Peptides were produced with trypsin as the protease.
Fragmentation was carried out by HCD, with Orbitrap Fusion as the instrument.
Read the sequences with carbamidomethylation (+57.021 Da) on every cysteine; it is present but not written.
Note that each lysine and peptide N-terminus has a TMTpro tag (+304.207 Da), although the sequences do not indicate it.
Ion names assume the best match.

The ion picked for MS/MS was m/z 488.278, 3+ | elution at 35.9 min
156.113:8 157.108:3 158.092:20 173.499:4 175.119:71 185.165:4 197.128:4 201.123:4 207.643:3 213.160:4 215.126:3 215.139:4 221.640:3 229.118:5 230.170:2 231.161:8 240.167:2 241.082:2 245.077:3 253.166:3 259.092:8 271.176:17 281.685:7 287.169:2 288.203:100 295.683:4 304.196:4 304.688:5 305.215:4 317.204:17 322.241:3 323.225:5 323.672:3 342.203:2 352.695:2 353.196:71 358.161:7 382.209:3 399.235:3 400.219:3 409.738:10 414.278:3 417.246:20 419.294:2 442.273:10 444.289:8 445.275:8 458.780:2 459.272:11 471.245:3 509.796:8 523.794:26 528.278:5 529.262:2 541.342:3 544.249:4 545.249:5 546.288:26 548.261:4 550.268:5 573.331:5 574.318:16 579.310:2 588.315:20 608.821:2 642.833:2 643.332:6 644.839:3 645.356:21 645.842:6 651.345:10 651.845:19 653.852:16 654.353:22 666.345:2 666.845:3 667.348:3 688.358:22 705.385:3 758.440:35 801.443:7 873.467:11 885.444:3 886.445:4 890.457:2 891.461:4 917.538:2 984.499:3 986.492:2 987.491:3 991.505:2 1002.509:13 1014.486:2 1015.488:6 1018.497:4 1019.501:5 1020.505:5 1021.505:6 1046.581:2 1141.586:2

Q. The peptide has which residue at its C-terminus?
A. The residue is arginine (R).

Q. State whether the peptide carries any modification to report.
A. Nope.

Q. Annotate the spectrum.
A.
288.20: y2
353.20: b3++
175.12: y1
758.44: y6
523.79: b6++
546.29: y4
688.36: b3-NH3
645.36: y5
588.32: b7++
158.09: y1-NH3
417.25: y3
271.18: y2-NH3
1002.51: y8
459.27: b5++
873.47: y7
409.74: b4++
259.09: int. EE
231.16: b1++
801.44: b4-NH3
358.16: int. EDL
229.12: int. DL
528.28: y4-H2O
573.33: b2-NH3
185.17: int. LV-CO
201.12: int. DL-CO
295.68: b2++
213.16: int. LV
305.22: cleaved tag
471.25: int. LVEE
245.08: int. ED
705.39: b3
400.22: y3-NH3
157.11: y1-H2O
984.50: y8-H2O
399.24: y3-H2O
241.08: int. EE-H2O
529.26: y4-NH3
1046.58: b6
342.20: int. LVE
579.31: b7-H2O++
287.17: b2-NH3++
917.54: b5

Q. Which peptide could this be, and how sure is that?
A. REDLVEEIR - firm

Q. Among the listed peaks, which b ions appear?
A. b1, b2, b3, b4, b5, b6 and b7.

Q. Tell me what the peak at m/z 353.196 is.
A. m/z 353.196 is assigned as b3++, that is, the first 3 residues (RED), charge 2+.